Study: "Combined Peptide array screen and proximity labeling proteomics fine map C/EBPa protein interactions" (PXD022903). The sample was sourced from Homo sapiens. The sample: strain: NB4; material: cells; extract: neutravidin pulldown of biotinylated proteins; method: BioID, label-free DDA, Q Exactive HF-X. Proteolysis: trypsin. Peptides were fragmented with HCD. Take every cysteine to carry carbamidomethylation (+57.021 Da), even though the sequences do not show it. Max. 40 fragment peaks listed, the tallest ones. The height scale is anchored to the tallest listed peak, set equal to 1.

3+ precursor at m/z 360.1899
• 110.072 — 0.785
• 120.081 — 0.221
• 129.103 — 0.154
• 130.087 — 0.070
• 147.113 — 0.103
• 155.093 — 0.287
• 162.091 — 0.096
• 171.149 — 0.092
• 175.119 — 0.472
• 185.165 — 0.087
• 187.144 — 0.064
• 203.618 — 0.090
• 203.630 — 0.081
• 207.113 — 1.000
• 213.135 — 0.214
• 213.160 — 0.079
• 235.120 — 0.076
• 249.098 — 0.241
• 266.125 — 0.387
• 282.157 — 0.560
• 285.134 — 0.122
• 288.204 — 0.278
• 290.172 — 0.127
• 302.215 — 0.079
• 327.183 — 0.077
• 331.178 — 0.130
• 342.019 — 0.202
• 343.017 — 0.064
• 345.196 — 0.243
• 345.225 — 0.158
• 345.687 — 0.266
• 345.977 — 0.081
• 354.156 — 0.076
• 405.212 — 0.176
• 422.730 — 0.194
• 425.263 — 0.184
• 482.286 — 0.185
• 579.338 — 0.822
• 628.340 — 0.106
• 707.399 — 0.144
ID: SFHQPGHLR (99%)
Mods: none
Molecular formula: C48H71N17O12
Precursor error: +1.0 ppm
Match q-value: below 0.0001
From protein: Zinc finger protein 516 (ZNF516, Q92618)
Protein positions: 1106-1114
Taxon: Homo sapiens
Order not shown by the fragments: none
Peak annotations: 175.119 y1; 288.204 y2; 425.263 y3; 213.135 y3 2+; 482.286 y4; 579.338 y5; 290.172 y5 2+; 707.399 y6; 422.730 y7 2+; 282.157 y7 3+; 331.178 y8 3+; 345.687 y6-NH3 2+; 354.156 b3-H2O; 207.113 a2; 266.125 int(HQ); 285.134 int(FH); 110.072 immonium H; 120.081 immonium F